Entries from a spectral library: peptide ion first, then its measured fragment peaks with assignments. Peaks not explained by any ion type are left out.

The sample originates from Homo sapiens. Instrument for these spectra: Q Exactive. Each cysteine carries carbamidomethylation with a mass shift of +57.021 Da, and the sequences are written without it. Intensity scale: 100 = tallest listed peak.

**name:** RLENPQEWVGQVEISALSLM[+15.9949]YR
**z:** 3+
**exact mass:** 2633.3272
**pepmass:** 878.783
     peak_mz       Height          Ion
     186.087           32      int(GQ)
     513.278           68           b4
     527.257           32         b8++
     576.798           57         b9++
     621.334           37     y5-CH4SO
     669.339           33        b11++
     685.334           55           y5
     734.413           29     y6-CH4SO
     798.414           55           y6
     867.429          100           b7
     869.450           70           y7
     892.493           62     y8-CH4SO
     956.488           91           y8
    1053.511           84           b8
    1069.568           38           y9
    1134.614           34    y10-CH4SO
    1152.575           60           b9
    1198.607           47          y10
    1209.604           38          b10
Probability correct: 0.99